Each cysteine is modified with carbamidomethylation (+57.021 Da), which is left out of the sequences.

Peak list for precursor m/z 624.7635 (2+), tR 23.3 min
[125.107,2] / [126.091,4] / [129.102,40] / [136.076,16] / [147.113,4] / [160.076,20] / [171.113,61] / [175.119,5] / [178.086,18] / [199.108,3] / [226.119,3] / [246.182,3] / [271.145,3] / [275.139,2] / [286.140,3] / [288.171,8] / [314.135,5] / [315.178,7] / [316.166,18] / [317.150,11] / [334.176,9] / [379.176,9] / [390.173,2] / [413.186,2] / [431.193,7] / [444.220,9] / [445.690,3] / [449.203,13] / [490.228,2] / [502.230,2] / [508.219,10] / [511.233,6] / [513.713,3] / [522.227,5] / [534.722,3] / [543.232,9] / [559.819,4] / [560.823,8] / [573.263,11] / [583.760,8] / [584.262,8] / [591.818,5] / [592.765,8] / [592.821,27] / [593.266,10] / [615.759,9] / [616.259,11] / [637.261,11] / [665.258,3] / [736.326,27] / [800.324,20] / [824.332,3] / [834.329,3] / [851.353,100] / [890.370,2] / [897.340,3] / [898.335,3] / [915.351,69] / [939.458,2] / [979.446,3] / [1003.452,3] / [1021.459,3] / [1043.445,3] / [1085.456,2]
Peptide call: [+42.0106]-YKDYEEGM[+15.9949]R
Match confidence: 80%
Other possibilities: anything else (prob. 20%)
Matched peaks: immonium Y = 136.076, y1 = 175.119, a1 = 178.086, y3-64 = 315.178, b2-18 = 316.166, b2-17 = 317.150, b2 = 334.176, y3 = 379.176, b3-18 = 431.193, y4-64 = 444.220, b3 = 449.203, y8-64^2 = 490.228, y4 = 508.219, y8-17^2 = 513.713, y8^2 = 522.227, y5-64 = 573.263, p-64^2 = 592.765, p-64^2 13C = 593.266, p-18^2 = 615.759, p-18^2 13C = 616.259, y5 = 637.261, y6-64 = 736.326, y6 = 800.324, y7-64 = 851.353, y7-18 = 897.340, y7 = 915.351, y8-64 = 979.446, y8 = 1043.445

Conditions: Biological source: Prevotella intermedia ATCC 25611 = DSM 20706. Sample details: strain: ATCC 25611. Protease for the digest: trypsin. The measurements were made on Orbitrap Fusion Lumos.